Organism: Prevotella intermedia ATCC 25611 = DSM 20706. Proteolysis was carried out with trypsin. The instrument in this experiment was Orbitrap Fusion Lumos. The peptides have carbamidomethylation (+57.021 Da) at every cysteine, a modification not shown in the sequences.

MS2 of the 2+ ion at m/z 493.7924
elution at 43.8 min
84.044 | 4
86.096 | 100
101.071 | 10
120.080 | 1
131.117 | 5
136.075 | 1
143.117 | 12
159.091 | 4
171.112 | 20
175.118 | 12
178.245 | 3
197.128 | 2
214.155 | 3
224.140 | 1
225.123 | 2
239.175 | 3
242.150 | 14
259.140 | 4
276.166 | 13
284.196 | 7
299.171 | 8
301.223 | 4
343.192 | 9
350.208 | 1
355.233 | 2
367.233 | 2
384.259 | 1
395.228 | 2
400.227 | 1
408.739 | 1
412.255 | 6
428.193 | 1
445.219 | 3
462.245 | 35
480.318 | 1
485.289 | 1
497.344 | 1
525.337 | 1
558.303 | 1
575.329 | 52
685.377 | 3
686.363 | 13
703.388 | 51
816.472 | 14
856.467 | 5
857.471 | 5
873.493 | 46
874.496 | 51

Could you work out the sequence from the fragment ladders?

Precursor: m/z 493.7924; charge: 2+; neutral mass: 985.570 Da.

y series | from C-terminus | start H2O + H+ (19.018):
y1 175.118: +156.100 = R
y2 276.166: +101.048 = T
y3 462.245: +186.079 = W
y4 575.329: +113.084 = L/I
y5 703.388: +128.059 = Q
y6 816.472: +113.084 = L/I
y7 873.493: +57.021 = G
From the final y ion to the whole peptide (MH+): 113.08 = L/I

Stepping through the b ions from the N-terminus, beginning from a proton (1.007):
b2 171.112: +170.105 = a gap that could be A + V, or G + L/I
b3 284.196: +113.084 = L/I
b4 412.255: +128.059 = Q
b5 525.337: +113.082 = L/I
Interval from the last b ion to the full peptide (MH+ less H2O): 443.23 = a gap (residues unknown)

The matched peptide is LGLQLWTR, calculated mass 985.571 Da. The ladders do not distinguish L from I.

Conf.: 0.99
Peak annotations:
m/z 84.044: imm. Q-NH3
m/z 86.096: imm. L/I
m/z 101.071: imm. Q
m/z 143.117: a2
m/z 159.091: imm. W
m/z 171.112: b2
m/z 175.118: y1
m/z 214.155: internal LQ-CO
m/z 242.150: internal LQ
m/z 259.140: y2-NH3
m/z 276.166: y2
m/z 284.196: b3
m/z 299.171: internal GLQ
m/z 343.192: y5-H2O²⁺
m/z 355.233: internal LQL
m/z 384.259: a4
m/z 395.228: b4-NH3
m/z 400.227: y6-NH3²⁺
m/z 408.739: y6²⁺
m/z 412.255: b4
m/z 445.219: y3-NH3
m/z 462.245: y3
m/z 497.344: a5
m/z 525.337: b5
m/z 558.303: y4-NH3
m/z 575.329: y4
m/z 685.377: y5-H2O
m/z 686.363: y5-NH3
m/z 703.388: y5
m/z 816.472: y6
m/z 856.467: y7-NH3
m/z 857.471: y7-NH3 M+1
m/z 873.493: y7
m/z 874.496: y7 M+1